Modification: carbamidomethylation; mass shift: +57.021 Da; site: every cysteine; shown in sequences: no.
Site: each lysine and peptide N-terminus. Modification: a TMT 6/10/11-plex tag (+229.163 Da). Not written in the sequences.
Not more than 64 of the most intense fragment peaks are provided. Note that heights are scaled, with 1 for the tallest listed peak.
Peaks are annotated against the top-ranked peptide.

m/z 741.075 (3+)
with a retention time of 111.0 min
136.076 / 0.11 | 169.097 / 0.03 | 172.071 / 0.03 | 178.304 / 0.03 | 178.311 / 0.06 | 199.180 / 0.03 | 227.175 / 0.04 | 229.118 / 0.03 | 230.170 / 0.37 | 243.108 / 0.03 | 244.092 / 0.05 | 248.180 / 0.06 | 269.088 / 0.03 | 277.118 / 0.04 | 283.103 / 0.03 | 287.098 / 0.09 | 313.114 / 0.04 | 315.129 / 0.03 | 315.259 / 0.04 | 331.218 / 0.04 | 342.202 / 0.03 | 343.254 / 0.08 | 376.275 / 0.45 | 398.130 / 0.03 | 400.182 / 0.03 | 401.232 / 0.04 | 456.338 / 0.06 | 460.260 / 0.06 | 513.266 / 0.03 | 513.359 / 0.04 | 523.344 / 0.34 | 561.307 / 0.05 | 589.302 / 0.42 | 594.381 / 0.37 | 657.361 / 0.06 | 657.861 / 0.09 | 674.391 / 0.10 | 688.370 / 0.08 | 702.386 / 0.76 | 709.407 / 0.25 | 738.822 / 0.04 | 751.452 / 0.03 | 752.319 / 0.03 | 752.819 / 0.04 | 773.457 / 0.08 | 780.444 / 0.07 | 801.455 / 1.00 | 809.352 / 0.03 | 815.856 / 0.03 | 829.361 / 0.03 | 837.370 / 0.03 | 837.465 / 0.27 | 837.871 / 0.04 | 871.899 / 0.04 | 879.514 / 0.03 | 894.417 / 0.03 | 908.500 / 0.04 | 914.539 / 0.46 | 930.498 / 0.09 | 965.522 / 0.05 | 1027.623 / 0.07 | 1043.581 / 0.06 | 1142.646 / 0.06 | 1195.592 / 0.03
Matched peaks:
376.275,y1+ +K
523.344,y2+ +F
594.381,y3+ +A
709.407,y4+ +D
780.444,y5+ +A
837.465,y6+ +G
908.500,y7+ +A
965.522,y8+ +G
331.218,b1+ +T
460.260,b2+ +E
589.302,b3+ +E
702.386,b4+ +L
801.455,b5+ +V
914.539,b6+ +L
1027.623,b7+ +L
1142.646,b8+ +D
561.307,a3+
674.391,a4+
773.457,a5+
172.071,internal-NG
199.180,internal-LL-CO
227.175,internal-LL
229.118,internal-LD
243.108,internal-NGA
244.092,internal-GAD
287.098,internal-DNG
315.129,internal-AGAD
342.202,internal-ELV
400.182,internal-LDNG
230.170,intact tag
Putative peptide: TEELVLLDNGAGADAFK - 99%
Mods: only the fixed ones; Elemental formula: C93[13C]8H163N21[15N]2O32; Calculated monoisotopic mass: 2220.2044 Da; Intensity explained: 79%; Bonds covered: 16 of 16; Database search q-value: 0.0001; Order not fixed by the main ion series: none

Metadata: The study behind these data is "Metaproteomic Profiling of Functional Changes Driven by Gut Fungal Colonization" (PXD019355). The sample analysed here came from Mus musculus. Experimental condition: material: jejunal tissue. Peptides were produced with trypsin as the protease. The mass spectrometer used was Orbitrap Fusion Lumos, with HCD as the fragmentation method.